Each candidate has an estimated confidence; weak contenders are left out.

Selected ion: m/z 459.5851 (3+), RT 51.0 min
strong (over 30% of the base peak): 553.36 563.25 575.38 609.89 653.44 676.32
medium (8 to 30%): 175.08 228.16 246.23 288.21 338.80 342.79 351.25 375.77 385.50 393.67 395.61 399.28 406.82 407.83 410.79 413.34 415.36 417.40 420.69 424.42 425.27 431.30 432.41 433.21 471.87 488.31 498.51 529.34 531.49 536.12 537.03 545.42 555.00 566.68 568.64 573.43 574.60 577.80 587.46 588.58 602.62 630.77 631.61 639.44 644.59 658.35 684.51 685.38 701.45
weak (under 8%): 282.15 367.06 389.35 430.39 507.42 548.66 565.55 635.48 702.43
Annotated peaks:
m/z 175.08: y1 +R
m/z 288.21: y2 +I
m/z 563.25: y4 +DC(+57.02)
m/z 282.15: y4²⁺
m/z 676.32: y5 +L
m/z 338.80: y5²⁺
m/z 575.38: y9²⁺
m/z 639.44: y10²⁺ +K
m/z 228.16: b2 +VK
m/z 488.31: b4 +LM(+15.99)
m/z 587.46: b5 +V
m/z 701.45: b6 +N
m/z 351.25: b6²⁺
m/z 407.83: b7²⁺ +L
m/z 545.42: b9²⁺ +DC(+57.02)
m/z 588.58: b5 13C
m/z 702.43: b6 13C
Candidates, best first: {"VKLM(+15.99)VNLDC(+57.02)IR": "99%"}
Modified residues: oxidation on M4 and carbamidomethylation on C9
Chemical formula: C58H105N17O17S2
Calculated mass: 1375.7316 Da
Precursor mass error: +1.4 ppm
Share of listed intensity explained: 36%
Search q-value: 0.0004
Neutral mass: 1375.733 Da
Stretches of unproven order: L3-M4, D8-C9

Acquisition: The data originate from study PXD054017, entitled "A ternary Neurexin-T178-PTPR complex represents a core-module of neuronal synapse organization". The study covers Mus musculus and Rattus norvegicus. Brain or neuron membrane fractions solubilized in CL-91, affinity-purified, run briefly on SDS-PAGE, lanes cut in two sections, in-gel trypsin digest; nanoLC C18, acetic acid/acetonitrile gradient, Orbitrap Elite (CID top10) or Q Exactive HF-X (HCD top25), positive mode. Sample details: material: brain membrane fraction; treatment: affinity purification with anti-TAFA1; method: Orbitrap Elite, CID top10. Cleaved with trypsin. MS/MS fragmentation: CID. Fragment masses are of low resolution, good to about 0.5 m/z.